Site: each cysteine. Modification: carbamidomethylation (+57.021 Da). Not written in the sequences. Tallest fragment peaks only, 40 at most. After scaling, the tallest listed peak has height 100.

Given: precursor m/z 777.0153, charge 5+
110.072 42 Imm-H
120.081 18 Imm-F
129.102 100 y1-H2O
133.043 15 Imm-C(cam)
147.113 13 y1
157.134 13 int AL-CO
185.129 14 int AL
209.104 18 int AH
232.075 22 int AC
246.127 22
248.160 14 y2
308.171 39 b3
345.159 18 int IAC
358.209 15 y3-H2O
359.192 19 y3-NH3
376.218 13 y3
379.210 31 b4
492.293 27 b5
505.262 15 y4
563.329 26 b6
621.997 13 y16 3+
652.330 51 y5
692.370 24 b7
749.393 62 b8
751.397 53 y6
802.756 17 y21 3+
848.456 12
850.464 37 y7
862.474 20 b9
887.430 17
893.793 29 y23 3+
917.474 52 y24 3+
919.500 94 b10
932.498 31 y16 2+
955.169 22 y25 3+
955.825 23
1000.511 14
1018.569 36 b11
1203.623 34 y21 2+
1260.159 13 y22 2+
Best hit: VAHALAEGLGVIACIGEKLDEREAGITEKVVFEQTK
Match probability: 99%
Mods: only the fixed ones
Elemental formula: C170H282N46O55S
Error: -0.1 ppm
Intensity explained: 92%
Bonds covered: 21 of 35
Protein match: Triosephosphate isomerase (TPI1, P60174)
Protein's organism: Homo sapiens
Measured neutral mass: 3880.040 Da

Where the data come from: The sample analysed here came from Homo sapiens. Cleavage enzyme: trypsin. Fragmentation used: HCD.